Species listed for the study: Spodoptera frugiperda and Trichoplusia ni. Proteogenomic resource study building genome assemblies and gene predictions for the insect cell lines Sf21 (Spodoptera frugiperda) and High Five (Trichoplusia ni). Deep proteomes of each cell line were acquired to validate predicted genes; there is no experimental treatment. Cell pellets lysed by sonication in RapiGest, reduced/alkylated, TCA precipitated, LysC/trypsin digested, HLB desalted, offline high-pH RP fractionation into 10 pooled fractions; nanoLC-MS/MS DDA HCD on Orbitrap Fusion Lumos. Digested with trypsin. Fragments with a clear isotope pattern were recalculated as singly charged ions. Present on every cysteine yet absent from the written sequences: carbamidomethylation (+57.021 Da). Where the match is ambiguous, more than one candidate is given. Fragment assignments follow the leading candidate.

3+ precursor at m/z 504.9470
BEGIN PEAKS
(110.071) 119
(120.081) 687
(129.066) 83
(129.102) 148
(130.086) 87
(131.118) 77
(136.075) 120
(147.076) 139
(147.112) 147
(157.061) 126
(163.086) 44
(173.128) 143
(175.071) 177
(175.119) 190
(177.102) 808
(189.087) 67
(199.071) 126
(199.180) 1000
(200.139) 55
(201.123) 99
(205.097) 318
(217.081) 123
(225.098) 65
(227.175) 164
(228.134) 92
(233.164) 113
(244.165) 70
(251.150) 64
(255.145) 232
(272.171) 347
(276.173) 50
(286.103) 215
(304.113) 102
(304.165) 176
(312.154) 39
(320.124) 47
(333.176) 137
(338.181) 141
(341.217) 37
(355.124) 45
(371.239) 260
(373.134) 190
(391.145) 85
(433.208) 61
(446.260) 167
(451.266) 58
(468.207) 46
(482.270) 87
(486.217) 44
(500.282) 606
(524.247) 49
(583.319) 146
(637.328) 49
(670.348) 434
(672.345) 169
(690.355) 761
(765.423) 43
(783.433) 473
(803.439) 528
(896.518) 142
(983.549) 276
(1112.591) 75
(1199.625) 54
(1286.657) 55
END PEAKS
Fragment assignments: y1 147.11; y3 333.18; y4 446.26; y5 583.32; y6 670.35; y7 783.43; y8 896.52; y9 983.55; y10 1112.59; y11 1199.63; y12 1286.66; b2 227.18; y1-H2O 129.10; y1-NH3 130.09; y7-H2O 765.42; a2 199.18; int. SSE-H2O 286.10; int. SSE 304.11; int. LSH 338.18; int. SSES 391.15; int. ILSH 451.27; immonium H 110.07
Best match: LISSESILSHLGEK
How sure: 99%
Other contenders: -
Mods: none; Calculated mass: 1511.8195 Da; Precursor mass error: -0.2 ppm; Matched intensity: 36%; Backbone bonds with an ion: 11 of 13; Precursor neutral mass: 1511.819 Da